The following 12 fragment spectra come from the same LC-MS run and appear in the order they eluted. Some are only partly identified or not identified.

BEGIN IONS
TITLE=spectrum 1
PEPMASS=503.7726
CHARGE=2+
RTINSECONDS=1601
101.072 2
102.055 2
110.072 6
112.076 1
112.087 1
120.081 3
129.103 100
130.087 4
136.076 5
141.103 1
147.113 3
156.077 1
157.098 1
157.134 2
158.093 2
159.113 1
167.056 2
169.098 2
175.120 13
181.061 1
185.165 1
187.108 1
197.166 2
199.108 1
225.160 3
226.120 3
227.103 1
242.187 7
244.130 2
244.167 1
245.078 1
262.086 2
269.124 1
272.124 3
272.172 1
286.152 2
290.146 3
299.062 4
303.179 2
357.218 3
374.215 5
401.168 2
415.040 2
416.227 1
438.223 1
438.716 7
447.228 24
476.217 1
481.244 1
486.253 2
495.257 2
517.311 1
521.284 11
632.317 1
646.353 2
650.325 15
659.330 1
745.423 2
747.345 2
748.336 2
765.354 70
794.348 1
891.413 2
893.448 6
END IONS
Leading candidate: LKDEFAQR 0.99
Assignments:
| m/z | ion |
|---|---|
| 101.072 | Imm-Q |
| 102.055 | Imm-E |
| 112.087 | Imm-R-NH3 |
| 120.081 | Imm-F |
| 158.093 | y(1)-NH3 |
| 175.120 | y(1) |
| 225.160 | b(2)-NH3 |
| 242.187 | b(2) |
| 244.130 | internal-KD |
| 245.078 | internal-DE |
| 286.152 | y(2)-NH3 |
| 303.179 | y(2) |
| 374.215 | y(3) |
| 438.223 | y(7)-H2O++ |
| 438.716 | y(7)-NH3++ |
| 447.228 | y(7)++ |
| 476.217 | internal-EFAQ |
| 486.253 | b(4) |
| 495.257 | prec-NH3++ |
| 521.284 | y(4) |
| 632.317 | y(5)-H2O |
| 650.325 | y(5) |
| 747.345 | y(6)-H2O |
| 765.354 | y(6) |
| 893.448 | y(7) |

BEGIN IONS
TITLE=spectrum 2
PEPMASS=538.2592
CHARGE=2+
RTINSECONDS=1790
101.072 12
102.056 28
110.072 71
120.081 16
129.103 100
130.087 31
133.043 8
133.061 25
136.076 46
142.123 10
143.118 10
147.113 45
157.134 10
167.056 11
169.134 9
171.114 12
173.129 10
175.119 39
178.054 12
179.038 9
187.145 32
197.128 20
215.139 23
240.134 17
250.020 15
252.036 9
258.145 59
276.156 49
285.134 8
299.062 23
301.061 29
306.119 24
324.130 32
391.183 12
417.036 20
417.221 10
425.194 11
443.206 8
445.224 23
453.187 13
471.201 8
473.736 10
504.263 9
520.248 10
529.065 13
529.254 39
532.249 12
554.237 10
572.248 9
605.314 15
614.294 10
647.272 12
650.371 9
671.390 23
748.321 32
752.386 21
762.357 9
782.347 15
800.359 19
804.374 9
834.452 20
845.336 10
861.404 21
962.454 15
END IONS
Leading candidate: EGHFTIDEK 0.99
Assignments:
| m/z | ion |
|---|---|
| 102.056 | a(1) |
| 110.072 | Imm-H |
| 120.081 | Imm-F |
| 129.103 | y(1)-H2O |
| 130.087 | y(1)-NH3 |
| 147.113 | y(1) |
| 187.145 | internal-TI-CO |
| 197.128 | internal-TI-H2O |
| 215.139 | internal-TI |
| 258.145 | y(2)-H2O |
| 276.156 | y(2) |
| 285.134 | internal-HF |
| 306.119 | b(3)-H2O |
| 324.130 | b(3) |
| 391.183 | y(3) |
| 443.206 | a(4) |
| 445.224 | y(7)++ |
| 453.187 | b(4)-H2O |
| 471.201 | b(4) |
| 473.736 | y(8)++ |
| 504.263 | y(4) |
| 529.254 | prec-H2O++ |
| 554.237 | b(5)-H2O |
| 572.248 | b(5) |
| 605.314 | y(5) |
| 752.386 | y(6) |
| 782.347 | b(7)-H2O |
| 800.359 | b(7) |

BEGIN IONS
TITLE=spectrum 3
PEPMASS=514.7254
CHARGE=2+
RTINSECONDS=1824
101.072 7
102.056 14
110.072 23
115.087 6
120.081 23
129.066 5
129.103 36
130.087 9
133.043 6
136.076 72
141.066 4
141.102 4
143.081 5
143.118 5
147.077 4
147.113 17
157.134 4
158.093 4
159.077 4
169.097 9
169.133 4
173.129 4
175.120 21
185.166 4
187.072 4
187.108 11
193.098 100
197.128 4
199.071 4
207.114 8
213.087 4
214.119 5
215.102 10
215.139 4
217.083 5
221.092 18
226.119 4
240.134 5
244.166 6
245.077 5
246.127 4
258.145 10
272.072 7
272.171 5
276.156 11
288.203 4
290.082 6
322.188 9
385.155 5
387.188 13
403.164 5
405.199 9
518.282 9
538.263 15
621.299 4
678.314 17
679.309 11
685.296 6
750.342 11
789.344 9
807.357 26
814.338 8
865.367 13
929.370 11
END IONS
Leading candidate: VDEM[+15.9949]SEFR 0.95
Assignments:
| m/z | ion |
|---|---|
| 102.056 | Imm-E |
| 120.081 | Imm-F |
| 158.093 | y(1)-NH3 |
| 175.120 | y(1) |
| 187.108 | a(2) |
| 215.102 | b(2) |
| 322.188 | y(2) |
| 538.263 | y(4) |
| 621.299 | y(5)-CH4SO |
| 685.296 | y(5) |
| 750.342 | y(6)-CH4SO |
| 814.338 | y(6) |
| 865.367 | y(7)-CH4SO |
| 929.370 | y(7) |
Likely also present: GYEC[+57.0215]IEEK (2+), giving y(1) 147.113, b(2) 221.092, y(2) 276.156, y(3) 405.199, y(4) 518.282, y(5) 678.314, y(6) 807.357

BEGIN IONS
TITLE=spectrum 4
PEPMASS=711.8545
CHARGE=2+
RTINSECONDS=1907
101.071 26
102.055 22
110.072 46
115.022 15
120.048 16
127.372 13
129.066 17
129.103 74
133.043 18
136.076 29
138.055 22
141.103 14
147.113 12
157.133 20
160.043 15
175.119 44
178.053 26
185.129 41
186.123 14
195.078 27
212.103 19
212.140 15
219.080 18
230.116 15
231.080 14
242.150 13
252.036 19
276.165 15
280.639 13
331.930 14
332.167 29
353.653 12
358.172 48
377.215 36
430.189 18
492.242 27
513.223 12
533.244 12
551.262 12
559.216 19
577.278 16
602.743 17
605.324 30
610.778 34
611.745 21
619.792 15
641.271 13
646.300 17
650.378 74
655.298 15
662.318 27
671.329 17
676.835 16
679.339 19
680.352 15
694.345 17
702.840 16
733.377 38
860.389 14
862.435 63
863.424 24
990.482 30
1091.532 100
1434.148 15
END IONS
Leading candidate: LAM[+15.9949]TQEQLDTTR 0.99
Assignments:
| m/z | ion |
|---|---|
| 101.071 | Imm-Q |
| 102.055 | Imm-E |
| 157.133 | a(2) |
| 175.119 | y(1) |
| 185.129 | b(2) |
| 276.165 | y(2) |
| 332.167 | b(3) |
| 377.215 | y(3) |
| 492.242 | y(4) |
| 605.324 | y(5) |
| 610.778 | y(10)-H2O++ |
| 619.792 | y(10)++ |
| 646.300 | y(11)-H2O++ |
| 655.298 | y(11)++ |
| 702.840 | prec-H2O++ |
| 733.377 | y(6) |
| 862.435 | y(7) |
| 990.482 | y(8) |
| 1091.532 | y(9) |

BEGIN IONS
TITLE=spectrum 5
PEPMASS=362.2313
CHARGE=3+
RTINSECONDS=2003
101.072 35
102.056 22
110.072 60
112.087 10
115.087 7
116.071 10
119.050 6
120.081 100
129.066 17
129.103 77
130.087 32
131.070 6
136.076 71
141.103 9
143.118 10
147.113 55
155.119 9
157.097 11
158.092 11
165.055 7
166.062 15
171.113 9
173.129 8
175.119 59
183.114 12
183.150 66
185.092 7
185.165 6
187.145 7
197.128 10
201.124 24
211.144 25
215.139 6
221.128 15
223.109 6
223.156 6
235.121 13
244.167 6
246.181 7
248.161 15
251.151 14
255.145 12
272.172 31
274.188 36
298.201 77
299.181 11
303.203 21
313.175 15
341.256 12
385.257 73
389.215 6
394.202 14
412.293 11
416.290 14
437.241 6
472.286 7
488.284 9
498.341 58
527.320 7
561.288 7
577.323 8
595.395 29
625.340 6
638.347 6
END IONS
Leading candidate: KIVAEQLGVK 0.90
Assignments:
| m/z | ion |
|---|---|
| 101.072 | Imm-Q |
| 102.056 | Imm-E |
| 129.103 | y(1)-H2O |
| 130.087 | y(1)-NH3 |
| 147.113 | y(1) |
| 246.181 | y(2) |
| 303.203 | y(3) |
| 341.256 | b(3) |
| 412.293 | b(4) |
| 416.290 | y(4) |
| 527.320 | y(5)-NH3 |

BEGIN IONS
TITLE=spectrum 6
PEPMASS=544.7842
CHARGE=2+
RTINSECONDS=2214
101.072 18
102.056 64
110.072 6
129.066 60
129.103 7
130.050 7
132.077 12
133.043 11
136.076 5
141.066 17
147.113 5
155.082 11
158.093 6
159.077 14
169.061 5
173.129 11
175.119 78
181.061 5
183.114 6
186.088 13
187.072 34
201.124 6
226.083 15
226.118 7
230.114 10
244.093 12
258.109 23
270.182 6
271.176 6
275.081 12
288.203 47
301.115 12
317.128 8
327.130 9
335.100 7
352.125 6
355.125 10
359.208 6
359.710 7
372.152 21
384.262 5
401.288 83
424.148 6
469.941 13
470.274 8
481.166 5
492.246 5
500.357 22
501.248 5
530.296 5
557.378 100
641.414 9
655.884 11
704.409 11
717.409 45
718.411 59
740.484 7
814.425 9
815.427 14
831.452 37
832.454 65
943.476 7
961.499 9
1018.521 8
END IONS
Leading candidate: AGENC[+57.0215]GVLLR 0.99
Assignments:
| m/z | ion |
|---|---|
| 101.072 | a(2) |
| 102.056 | Imm-E |
| 129.066 | b(2) |
| 133.043 | Imm-C(cam) |
| 158.093 | y(1)-NH3 |
| 159.077 | internal-GE-CO |
| 169.061 | internal-GE-H2O |
| 175.119 | y(1) |
| 187.072 | internal-GE |
| 226.083 | internal-EN-H2O |
| 230.114 | a(3) |
| 244.093 | internal-EN |
| 258.109 | b(3) |
| 270.182 | internal-GVL |
| 271.176 | y(2)-NH3 |
| 275.081 | internal-NC[+57.0215] |
| 288.203 | y(2) |
| 301.115 | internal-GEN |
| 317.128 | internal-C[+57.0215]GV |
| 355.125 | b(4)-NH3 |
| 359.208 | y(6)++ |
| 372.152 | b(4) |
| 384.262 | y(3)-NH3 |
| 401.288 | y(3) |
| 500.357 | y(4) |
| 557.378 | y(5) |
| 717.409 | y(6) |
| 814.425 | y(7)-NH3 |
| 831.452 | y(7) |
| 943.476 | y(8)-NH3 |

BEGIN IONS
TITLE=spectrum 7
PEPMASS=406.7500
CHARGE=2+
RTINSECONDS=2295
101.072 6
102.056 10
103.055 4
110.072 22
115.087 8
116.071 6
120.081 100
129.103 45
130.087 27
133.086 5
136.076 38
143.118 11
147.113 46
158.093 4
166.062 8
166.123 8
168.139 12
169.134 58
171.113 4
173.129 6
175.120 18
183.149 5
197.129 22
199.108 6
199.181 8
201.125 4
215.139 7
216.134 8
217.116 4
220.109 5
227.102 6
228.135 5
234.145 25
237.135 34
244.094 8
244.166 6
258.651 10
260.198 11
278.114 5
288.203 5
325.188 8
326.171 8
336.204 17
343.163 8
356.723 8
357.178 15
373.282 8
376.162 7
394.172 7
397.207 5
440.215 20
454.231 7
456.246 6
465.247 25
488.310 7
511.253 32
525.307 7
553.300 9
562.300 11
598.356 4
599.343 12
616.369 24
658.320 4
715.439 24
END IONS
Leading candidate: PVQDLIK 0.90
Assignments:
| m/z | ion |
|---|---|
| 101.072 | Imm-Q |
| 129.103 | y(1)-H2O |
| 130.087 | y(1)-NH3 |
| 147.113 | y(1) |
| 169.134 | a(2) |
| 197.129 | b(2) |
| 260.198 | y(2) |
| 325.188 | b(3) |
| 343.163 | internal-VQD |
| 357.178 | internal-QDL |
| 373.282 | y(3) |
| 440.215 | b(4) |
| 456.246 | internal-VQDL |
| 488.310 | y(4) |
| 525.307 | a(5) |
| 553.300 | b(5) |
| 598.356 | y(5)-H2O |
| 599.343 | y(5)-NH3 |
| 616.369 | y(5) |
| 715.439 | y(6) |

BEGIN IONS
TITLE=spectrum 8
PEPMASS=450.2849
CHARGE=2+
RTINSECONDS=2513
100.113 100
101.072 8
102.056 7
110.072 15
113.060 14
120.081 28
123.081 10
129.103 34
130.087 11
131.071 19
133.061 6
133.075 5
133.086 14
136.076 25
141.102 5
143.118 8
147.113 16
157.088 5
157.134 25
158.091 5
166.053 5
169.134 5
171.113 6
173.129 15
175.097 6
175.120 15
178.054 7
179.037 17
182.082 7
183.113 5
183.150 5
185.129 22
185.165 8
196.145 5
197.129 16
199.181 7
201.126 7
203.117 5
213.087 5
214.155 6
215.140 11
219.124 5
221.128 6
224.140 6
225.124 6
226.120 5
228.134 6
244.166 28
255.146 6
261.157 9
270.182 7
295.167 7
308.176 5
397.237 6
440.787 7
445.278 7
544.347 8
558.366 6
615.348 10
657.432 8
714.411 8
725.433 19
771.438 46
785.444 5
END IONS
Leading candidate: ELVVQIAK 0.70
Assignments:
| m/z | ion |
|---|---|
| 101.072 | Imm-Q |
| 102.056 | a(1) |
| 129.103 | y(1)-H2O |
| 130.087 | y(1)-NH3 |
| 147.113 | y(1) |
| 201.126 | y(2)-NH3 |
| 215.140 | a(2) |
| 225.124 | b(2)-H2O |
| 558.366 | y(5) |
| 657.432 | y(6) |

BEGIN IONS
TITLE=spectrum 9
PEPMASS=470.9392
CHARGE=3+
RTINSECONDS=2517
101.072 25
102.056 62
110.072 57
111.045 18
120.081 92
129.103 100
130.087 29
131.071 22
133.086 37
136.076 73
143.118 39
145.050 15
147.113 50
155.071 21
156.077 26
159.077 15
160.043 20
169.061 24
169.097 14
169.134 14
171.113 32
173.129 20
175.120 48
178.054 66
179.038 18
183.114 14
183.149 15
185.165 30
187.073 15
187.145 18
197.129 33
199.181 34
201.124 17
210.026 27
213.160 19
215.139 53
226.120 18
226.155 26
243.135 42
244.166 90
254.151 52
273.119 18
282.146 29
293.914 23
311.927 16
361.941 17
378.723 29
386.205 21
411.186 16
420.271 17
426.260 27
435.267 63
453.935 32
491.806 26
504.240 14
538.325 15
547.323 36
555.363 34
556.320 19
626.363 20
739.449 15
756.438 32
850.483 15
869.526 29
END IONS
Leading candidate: EGIEIITRPGTPK 0.99
Assignments:
| m/z | ion |
|---|---|
| 102.056 | a(1) |
| 129.103 | y(1)-H2O |
| 130.087 | y(1)-NH3 |
| 147.113 | y(1) |
| 159.077 | a(2) |
| 169.061 | b(2)-H2O |
| 187.073 | b(2) |
| 226.155 | y(2)-H2O |
| 244.166 | y(2) |
| 282.146 | b(3)-H2O |
| 378.723 | y(7)++ |
| 411.186 | b(4)-H2O |
| 426.260 | y(8)-H2O++ |
| 435.267 | y(8)++ |
| 491.806 | y(9)++ |
| 547.323 | y(10)-H2O++ |
| 556.320 | y(10)++ |
| 756.438 | y(7) |
| 869.526 | y(8) |

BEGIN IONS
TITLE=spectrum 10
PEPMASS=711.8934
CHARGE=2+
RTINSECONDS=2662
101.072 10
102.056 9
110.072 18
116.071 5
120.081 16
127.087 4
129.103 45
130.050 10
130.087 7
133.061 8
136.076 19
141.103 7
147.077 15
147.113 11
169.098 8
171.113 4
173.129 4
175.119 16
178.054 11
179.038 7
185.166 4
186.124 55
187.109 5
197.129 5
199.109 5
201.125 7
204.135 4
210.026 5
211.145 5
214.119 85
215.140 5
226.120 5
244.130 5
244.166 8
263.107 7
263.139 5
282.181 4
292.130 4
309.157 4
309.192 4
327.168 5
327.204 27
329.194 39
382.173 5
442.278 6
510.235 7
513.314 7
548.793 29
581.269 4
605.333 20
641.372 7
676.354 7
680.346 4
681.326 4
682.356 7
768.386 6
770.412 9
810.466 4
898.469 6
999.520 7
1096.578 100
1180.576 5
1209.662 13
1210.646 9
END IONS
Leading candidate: NVLPTQEQALPGR 0.99
Assignments:
| m/z | ion |
|---|---|
| 101.072 | Imm-Q |
| 102.056 | Imm-E |
| 171.113 | internal-PT-CO |
| 175.119 | y(1) |
| 186.124 | a(2) |
| 199.109 | internal-PT |
| 211.145 | internal-LP |
| 214.119 | b(2) |
| 282.181 | internal-ALP |
| 309.157 | internal-PTQ-H2O |
| 309.192 | b(3)-H2O |
| 327.168 | internal-PTQ |
| 327.204 | b(3) |
| 329.194 | y(3) |
| 442.278 | y(4) |
| 513.314 | y(5) |
| 548.793 | y(10)++ |
| 605.333 | y(11)++ |
| 641.372 | y(6) |
| 770.412 | y(7) |
| 898.469 | y(8) |
| 999.520 | y(9) |
| 1096.578 | y(10) |
| 1209.662 | y(11) |

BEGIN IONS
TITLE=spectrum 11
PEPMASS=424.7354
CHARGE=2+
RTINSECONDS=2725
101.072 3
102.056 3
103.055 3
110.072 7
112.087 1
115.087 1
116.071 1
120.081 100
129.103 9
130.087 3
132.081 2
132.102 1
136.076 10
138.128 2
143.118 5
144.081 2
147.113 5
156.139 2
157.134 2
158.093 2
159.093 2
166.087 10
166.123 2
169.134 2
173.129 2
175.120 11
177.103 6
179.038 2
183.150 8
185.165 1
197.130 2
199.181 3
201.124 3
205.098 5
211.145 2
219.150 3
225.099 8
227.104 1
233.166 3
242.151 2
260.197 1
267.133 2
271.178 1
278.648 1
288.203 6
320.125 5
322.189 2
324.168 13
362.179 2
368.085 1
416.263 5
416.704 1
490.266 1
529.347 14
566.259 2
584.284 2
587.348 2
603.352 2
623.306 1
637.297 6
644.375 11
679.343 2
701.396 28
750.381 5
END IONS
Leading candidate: FGDLQIR 0.99
Assignments:
| m/z | ion |
|---|---|
| 101.072 | Imm-Q |
| 112.087 | Imm-R-NH3 |
| 120.081 | Imm-F |
| 158.093 | y(1)-NH3 |
| 175.120 | y(1) |
| 177.103 | a(2) |
| 205.098 | b(2) |
| 242.151 | internal-LQ |
| 271.178 | y(2)-NH3 |
| 288.203 | y(2) |
| 320.125 | b(3) |
| 416.263 | y(3) |
| 529.347 | y(4) |
| 644.375 | y(5) |
| 701.396 | y(6) |

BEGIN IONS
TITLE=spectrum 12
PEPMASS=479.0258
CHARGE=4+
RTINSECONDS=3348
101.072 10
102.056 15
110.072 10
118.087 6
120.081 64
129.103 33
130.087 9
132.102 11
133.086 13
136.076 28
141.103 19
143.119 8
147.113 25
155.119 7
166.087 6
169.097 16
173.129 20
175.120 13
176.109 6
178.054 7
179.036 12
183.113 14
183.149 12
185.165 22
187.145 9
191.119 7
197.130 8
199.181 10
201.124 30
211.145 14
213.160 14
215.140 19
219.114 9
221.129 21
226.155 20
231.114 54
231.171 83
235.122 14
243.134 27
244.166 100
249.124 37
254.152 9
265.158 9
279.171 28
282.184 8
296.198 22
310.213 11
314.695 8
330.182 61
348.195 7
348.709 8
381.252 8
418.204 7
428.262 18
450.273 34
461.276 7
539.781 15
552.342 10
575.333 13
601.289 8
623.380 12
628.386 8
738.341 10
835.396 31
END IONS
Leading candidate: APLVLEIVPHKDEIDPK 0.90
Assignments:
| m/z | ion |
|---|---|
| 102.056 | Imm-E |
| 110.072 | Imm-H |
| 129.103 | y(1)-H2O |
| 130.087 | y(1)-NH3 |
| 141.103 | a(2) |
| 147.113 | y(1) |
| 169.097 | b(2) |
| 226.155 | y(2)-H2O |
| 244.166 | y(2) |
| 282.184 | b(3) |
| 381.252 | b(4) |
| 539.781 | y(9)++ |
| 623.380 | b(6) |

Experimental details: The protease used was trypsin. Measured on Q Exactive (HCD).